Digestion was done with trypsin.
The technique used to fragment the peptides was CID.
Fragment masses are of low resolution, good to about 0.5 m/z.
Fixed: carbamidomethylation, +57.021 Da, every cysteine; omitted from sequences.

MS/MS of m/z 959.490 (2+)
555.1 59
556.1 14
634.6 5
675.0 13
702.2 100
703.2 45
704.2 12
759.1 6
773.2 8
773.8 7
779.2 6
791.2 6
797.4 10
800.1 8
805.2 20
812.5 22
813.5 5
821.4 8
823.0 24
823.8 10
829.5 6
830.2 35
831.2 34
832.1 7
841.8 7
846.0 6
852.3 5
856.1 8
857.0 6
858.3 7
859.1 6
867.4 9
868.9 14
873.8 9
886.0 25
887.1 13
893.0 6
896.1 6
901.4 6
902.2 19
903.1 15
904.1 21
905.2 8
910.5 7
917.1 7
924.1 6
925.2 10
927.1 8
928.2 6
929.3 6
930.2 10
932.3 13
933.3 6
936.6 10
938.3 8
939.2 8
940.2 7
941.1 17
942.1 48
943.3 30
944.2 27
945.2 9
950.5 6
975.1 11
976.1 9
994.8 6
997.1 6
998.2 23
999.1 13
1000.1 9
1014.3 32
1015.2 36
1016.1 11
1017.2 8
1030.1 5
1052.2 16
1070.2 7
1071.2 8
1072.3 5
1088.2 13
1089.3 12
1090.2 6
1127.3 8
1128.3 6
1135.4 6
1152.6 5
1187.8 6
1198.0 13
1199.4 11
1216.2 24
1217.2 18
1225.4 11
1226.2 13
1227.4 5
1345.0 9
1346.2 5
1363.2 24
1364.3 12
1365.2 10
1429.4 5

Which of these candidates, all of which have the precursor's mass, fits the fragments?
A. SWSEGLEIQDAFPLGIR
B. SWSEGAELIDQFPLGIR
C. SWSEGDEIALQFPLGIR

Candidate C: SWSEGDEIALQFPLGIR.

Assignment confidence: very high
Fragment matches: 702.2 -> y6, 555.1 -> y5, 703.2 -> y6 13C, 830.2 -> y7, 1014.3 -> y9, 943.3 -> y8, 1363.2 -> b12, 1216.2 -> b11, 904.1 -> b8, 1217.2 -> b11 13C, 556.1 -> y5 13C, 1088.2 -> b10, 1364.3 -> b12 13C, 1199.4 -> b11-NH3, 975.1 -> b9, 976.1 -> b9 13C, 1127.3 -> y10, 905.2 -> b8 13C, 1070.2 -> b10-H2O, 791.2 -> b7, 1128.3 -> y10 13C, 779.2 -> y14^2